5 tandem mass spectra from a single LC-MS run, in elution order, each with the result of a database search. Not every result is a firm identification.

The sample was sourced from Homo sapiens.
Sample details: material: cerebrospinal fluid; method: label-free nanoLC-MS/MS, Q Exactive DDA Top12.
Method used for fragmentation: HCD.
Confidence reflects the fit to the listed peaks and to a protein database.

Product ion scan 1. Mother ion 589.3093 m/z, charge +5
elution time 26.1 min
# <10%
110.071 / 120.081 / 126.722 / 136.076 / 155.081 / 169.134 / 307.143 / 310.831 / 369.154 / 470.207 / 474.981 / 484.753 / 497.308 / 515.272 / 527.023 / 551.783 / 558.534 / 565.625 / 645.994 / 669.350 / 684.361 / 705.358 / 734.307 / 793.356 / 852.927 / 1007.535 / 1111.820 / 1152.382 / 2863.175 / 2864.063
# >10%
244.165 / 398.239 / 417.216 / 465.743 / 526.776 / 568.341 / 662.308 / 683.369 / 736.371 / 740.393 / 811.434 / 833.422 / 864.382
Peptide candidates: {"PPGRPEAQPPPLSSEHKEPVAGDAVPGPK with an M+1 precursor": "high"}
Peak identities: 110.07 is immonium H | 155.08 is int. PG | 244.17 is y2 | 398.24 is y4 | 417.22 is b8^2 | 465.74 is b9^2 | 497.31 is y5 | 568.34 is y6 | 683.37 is y7 | 705.36 is b7 | 740.39 is y8 | 811.43 is y9 | 833.42 is b8 | 852.93 is y17^2

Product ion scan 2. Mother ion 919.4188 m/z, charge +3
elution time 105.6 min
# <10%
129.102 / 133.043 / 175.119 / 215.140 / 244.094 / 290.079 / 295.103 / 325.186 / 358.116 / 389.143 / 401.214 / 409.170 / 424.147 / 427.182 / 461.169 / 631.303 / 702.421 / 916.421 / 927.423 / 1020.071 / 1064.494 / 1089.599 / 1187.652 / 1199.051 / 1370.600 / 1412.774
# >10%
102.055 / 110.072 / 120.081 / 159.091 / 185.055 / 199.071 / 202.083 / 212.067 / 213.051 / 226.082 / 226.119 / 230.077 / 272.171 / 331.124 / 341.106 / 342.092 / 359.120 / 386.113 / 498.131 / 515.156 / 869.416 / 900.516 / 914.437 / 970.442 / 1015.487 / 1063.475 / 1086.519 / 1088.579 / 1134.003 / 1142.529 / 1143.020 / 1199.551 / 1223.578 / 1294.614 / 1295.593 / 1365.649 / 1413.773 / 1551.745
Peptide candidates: {"DNEIGTWSDWSVAAHATPWTEEPR with an M+1 precursor": "high"}
Peak identities: 102.06 is immonium E | 110.07 is immonium H | 159.09 is immonium W | 175.12 is y1 | 202.08 is a2 | 212.07 is b2-H2O | 213.05 is b2-NH3 | 226.08 is int. NE-H2O | 230.08 is b2 | 244.09 is int. NE | 272.17 is y2 | 331.12 is a3 | 341.11 is b3-H2O | 342.09 is b3-NH3 | 359.12 is b3 | 389.14 is int. WSD | 401.21 is y3 | 631.30 is y5 | 869.42 is y15^2 | 914.44 is y7 | 970.44 is y17^2 | 1015.49 is y8 | 1063.48 is y18^2 | 1086.52 is y9 | 1134.00 is y20-NH3^2 | 1142.53 is y20^2 | 1199.05 is y21^2 | 1199.55 is y21^2 M+1 | 1223.58 is y10 | 1294.61 is y11 | 1365.65 is y12 | 1551.75 is y14

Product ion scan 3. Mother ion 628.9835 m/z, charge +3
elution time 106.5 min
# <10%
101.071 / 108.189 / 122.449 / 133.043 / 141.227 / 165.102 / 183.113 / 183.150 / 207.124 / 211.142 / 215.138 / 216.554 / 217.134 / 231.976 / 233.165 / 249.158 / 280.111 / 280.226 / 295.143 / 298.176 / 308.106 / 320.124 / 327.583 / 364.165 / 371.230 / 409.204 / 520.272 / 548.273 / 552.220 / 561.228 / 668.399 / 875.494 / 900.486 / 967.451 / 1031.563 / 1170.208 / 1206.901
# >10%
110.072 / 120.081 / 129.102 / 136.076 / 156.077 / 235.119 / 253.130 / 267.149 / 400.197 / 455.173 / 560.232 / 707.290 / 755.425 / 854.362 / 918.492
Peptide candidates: {"LKEPISSYIFFC(cam)FPH": "very high"}
Peak identities: 110.07 is immonium H | 120.08 is immonium F | 133.04 is immonium C(cam) | 136.08 is immonium Y | 156.08 is y1 | 183.15 is int. PI-CO | 211.14 is int. PI | 235.12 is y2-H2O | 253.13 is y2 | 267.15 is int. FF-CO | 280.11 is int. FC(cam)-CO | 295.14 is int. FF | 298.18 is int. PIS | 308.11 is int. FC(cam) | 371.23 is b3 | 400.20 is y3 | 455.17 is int. FFC(cam) | 548.27 is int. PISSY | 560.23 is y4 | 668.40 is b6 | 707.29 is y5 | 755.43 is b7 | 854.36 is y6 | 900.49 is b8-H2O | 918.49 is b8 | 967.45 is y7 | 1031.56 is b9

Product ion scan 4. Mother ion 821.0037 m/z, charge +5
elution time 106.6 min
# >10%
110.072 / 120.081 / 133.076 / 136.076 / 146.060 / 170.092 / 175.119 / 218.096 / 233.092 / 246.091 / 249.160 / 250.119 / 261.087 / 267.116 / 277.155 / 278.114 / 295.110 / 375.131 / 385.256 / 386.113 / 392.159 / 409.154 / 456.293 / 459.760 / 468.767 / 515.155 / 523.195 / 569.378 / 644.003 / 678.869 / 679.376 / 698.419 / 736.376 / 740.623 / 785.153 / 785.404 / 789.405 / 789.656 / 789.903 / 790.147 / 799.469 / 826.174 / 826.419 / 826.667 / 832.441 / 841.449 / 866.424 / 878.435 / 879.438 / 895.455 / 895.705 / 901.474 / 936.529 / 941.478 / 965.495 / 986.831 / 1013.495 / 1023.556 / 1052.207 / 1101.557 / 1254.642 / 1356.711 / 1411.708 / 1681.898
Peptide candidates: {"NYNMYIFPVHWQFGQLDQHPIDGYLSHTELAPLR with an M+1 precursor": "low", "NYNMYIFPVHWQFGQ(deam)LDQHPIDGYLSHTELAPLR": "very low", "NYNMYIFPVHWQFGQLDQ(deam)HPIDGYLSHTELAPLR": "very low"}
Peak identities for the leading candidate: 110.07 is immonium H | 120.08 is immonium F | 136.08 is immonium Y | 175.12 is y1 | 218.10 is int. NM-CO | 246.09 is int. NM | 249.16 is int. YI-CO | 250.12 is a2 | 261.09 is b2-NH3 | 267.12 is int. MY-CO | 277.16 is int. YI | 278.11 is b2 | 295.11 is int. MY | 375.13 is b3-NH3 | 385.26 is y3 | 392.16 is b3 | 409.15 is int. YNM | 456.29 is y4 | 459.76 is y8-H2O^2 | 468.77 is y8^2 | 523.20 is b4 | 569.38 is y5 | 678.87 is y12^2 | 679.38 is y12^2 M+1 | 698.42 is y6 | 736.38 is y13^2 | 799.47 is y7 | 832.44 is y15-H2O^2 | 841.45 is y15^2 | 901.47 is y16-NH3^2 | 936.53 is y8 | 965.50 is y17-NH3^2 | 986.83 is y25^3 | 1023.56 is y9 | 1052.21 is y27^3 | 1356.71 is y12 | 1681.90 is y15

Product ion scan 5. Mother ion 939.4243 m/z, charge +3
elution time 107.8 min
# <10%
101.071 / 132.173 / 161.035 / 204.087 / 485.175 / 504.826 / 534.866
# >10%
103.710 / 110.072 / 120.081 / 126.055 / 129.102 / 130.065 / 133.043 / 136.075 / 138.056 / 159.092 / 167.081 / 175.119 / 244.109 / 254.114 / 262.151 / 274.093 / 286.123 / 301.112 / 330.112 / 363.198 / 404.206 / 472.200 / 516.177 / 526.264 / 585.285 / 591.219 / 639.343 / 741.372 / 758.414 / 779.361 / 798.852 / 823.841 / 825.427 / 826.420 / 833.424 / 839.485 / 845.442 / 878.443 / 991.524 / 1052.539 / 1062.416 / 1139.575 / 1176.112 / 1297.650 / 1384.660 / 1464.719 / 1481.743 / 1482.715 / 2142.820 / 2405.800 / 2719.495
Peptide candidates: {"GSSGAC(cam)APMGWLC(cam)PSSASNLWLYTSR": "very high"}
Peak identities: 133.04 is immonium C(cam) | 136.08 is immonium Y | 159.09 is immonium W | 175.12 is y1 | 244.11 is int. GW | 262.15 is y2 | 286.12 is int. PMG | 363.20 is y3 | 404.21 is y6-H2O^2 | 472.20 is int. PMGW | 526.26 is y4 | 585.29 is int. PMGWL | 591.22 is b7 | 639.34 is y5 | 741.37 is y13^2 | 825.43 is y6 | 1052.54 is y8 | 1062.42 is b11 | 1139.58 is y9 | 1297.65 is y11 | 1384.66 is y12 | 1464.72 is y13-NH3 | 1481.74 is y13